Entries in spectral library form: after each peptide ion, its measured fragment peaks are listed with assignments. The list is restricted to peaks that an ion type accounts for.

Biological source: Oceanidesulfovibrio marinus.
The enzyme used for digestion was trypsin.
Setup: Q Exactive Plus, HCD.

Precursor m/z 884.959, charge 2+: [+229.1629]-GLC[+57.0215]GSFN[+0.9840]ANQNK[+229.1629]
pico 230.17 intens. 95.5 intact tag; pico 287.19 intens. 20.7 b1; pico 372.28 intens. 16.3 a2; pico 376.27 intens. 34.2 y1; pico 400.27 intens. 31.8 b2;
pico 490.32 intens. 20.2 y2; pico 532.31 intens. 4.9 a3; pico 560.31 intens. 18.3 b3; pico 617.33 intens. 6.8 b4; pico 618.38 intens. 7.1 y3;
pico 676.36 intens. 4.7 a5; pico 704.36 intens. 14.2 b5; pico 732.42 intens. 13.4 y4; pico 786.43 intens. 4.6 y5-NH3; pico 803.46 intens. 100.0 y5;
pico 823.43 intens. 7.3 a6; pico 851.43 intens. 17.9 b6; pico 875.96 intens. 16.4 p-H2O(2+); pico 876.45 intens. 51.0 p-NH3(2+); pico 901.46 intens. 3.6 y6-NH3;
pico 918.48 intens. 27.5 y6; pico 966.45 intens. 83.7 b7; pico 1037.49 intens. 7.5 b8; pico 1065.55 intens. 6.1 y7; pico 1151.54 intens. 4.5 b9;
pico 1152.58 intens. 5.7 y8; pico 1209.61 intens. 7.9 y9; pico 1279.60 intens. 5.8 b10; pico 1393.64 intens. 6.6 b11
How sure: very strong, 99%

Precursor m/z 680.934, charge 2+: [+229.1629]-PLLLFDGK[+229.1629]
pico 120.08 intens. 4.2 imm(F); pico 230.17 intens. 89.4 intact tag; pico 376.27 intens. 12.3 y1; pico 412.31 intens. 12.0 a2; pico 433.30 intens. 100.0 y2;
pico 440.31 intens. 45.8 b2; pico 525.40 intens. 7.0 a3; pico 548.32 intens. 17.3 y3; pico 553.39 intens. 46.0 b3; pico 666.47 intens. 31.4 b4;
pico 671.93 intens. 6.1 p-H2O(2+); pico 695.39 intens. 30.1 y4; pico 808.48 intens. 35.5 y5; pico 813.55 intens. 10.4 b5; pico 921.56 intens. 14.9 y6;
pico 928.57 intens. 38.6 b6; pico 1034.65 intens. 4.0 y7
How sure: very strong, 99%

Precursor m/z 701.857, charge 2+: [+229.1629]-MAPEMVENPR
pico 104.05 intens. 9.2 imm(M); pico 112.09 intens. 8.9 imm(R-NH3); pico 158.09 intens. 8.0 y1-NH3; pico 175.12 intens. 34.5 y1; pico 230.17 intens. 100.0 intact tag;
pico 255.15 intens. 64.0 y2-NH3; pico 272.17 intens. 38.1 y2; pico 333.22 intens. 31.5 a1; pico 361.21 intens. 79.5 b1; pico 369.19 intens. 21.1 y3-NH3;
pico 386.21 intens. 42.2 y3; pico 404.25 intens. 21.4 a2; pico 432.25 intens. 86.0 b2; pico 658.34 intens. 23.6 b4; pico 692.85 intens. 9.5 p-H2O(2+);
pico 745.37 intens. 19.3 y6; pico 789.38 intens. 24.9 b5; pico 888.45 intens. 15.9 b6; pico 971.46 intens. 68.3 y8; pico 1017.49 intens. 25.2 b7;
pico 1042.50 intens. 43.1 y9; pico 1131.54 intens. 21.9 b8
How sure: very strong, 99%

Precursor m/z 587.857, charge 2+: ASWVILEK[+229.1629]
pico 102.06 intens. 5.4 imm(E); pico 159.09 intens. 54.7 imm(W); pico 230.17 intens. 30.6 intact tag; pico 327.14 intens. 37.6 b3-H2O; pico 345.15 intens. 22.9 b3;
pico 373.19 intens. 3.6 int. SWV; pico 376.27 intens. 100.0 y1; pico 416.23 intens. 8.6 a4; pico 444.22 intens. 13.2 b4; pico 487.31 intens. 3.6 y2-H2O;
pico 505.32 intens. 40.3 y2; pico 557.31 intens. 3.3 b5; pico 618.40 intens. 50.7 y3; pico 731.49 intens. 42.8 y4; pico 830.55 intens. 8.2 y5
How sure: very strong, 99%

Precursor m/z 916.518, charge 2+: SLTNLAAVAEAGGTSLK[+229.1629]
pico 173.13 intens. 8.4 a2; pico 201.12 intens. 14.0 b2; pico 216.10 intens. 13.2 int. TN; pico 228.13 intens. 9.0 int. NL; pico 230.17 intens. 17.3 intact tag;
pico 284.16 intens. 8.0 b3-H2O; pico 299.17 intens. 7.5 int. NLA; pico 302.17 intens. 4.7 b3; pico 329.18 intens. 14.5 int. LTN; pico 370.21 intens. 8.8 int. NLAA;
pico 376.27 intens. 54.6 y1; pico 398.20 intens. 18.4 b4-H2O; pico 400.22 intens. 6.6 int. TNLA; pico 416.21 intens. 9.3 b4; pico 489.36 intens. 19.9 y2;
pico 501.30 intens. 6.4 a5; pico 511.29 intens. 16.6 b5-H2O; pico 512.27 intens. 8.6 b5-NH3; pico 529.30 intens. 20.1 b5; pico 576.39 intens. 22.8 y3;
pico 582.32 intens. 20.4 b6-H2O; pico 583.31 intens. 13.1 b6-NH3; pico 600.34 intens. 11.7 b6; pico 653.36 intens. 18.1 b7-H2O; pico 654.34 intens. 17.5 b7-NH3;
pico 671.37 intens. 17.2 b7; pico 677.44 intens. 15.2 y4; pico 734.46 intens. 27.9 y5; pico 752.43 intens. 5.8 b8-H2O; pico 753.42 intens. 7.1 b8-NH3;
pico 770.44 intens. 9.3 b8; pico 791.48 intens. 73.3 y6; pico 841.48 intens. 6.5 b9; pico 862.52 intens. 54.9 y7; pico 973.55 intens. 6.7 y8-H2O;
pico 991.56 intens. 45.3 y8; pico 1044.59 intens. 6.9 y9-H2O; pico 1062.60 intens. 100.0 y9; pico 1161.67 intens. 39.7 y10; pico 1232.70 intens. 39.6 y11;
pico 1303.74 intens. 28.1 y12
How sure: very strong, 99%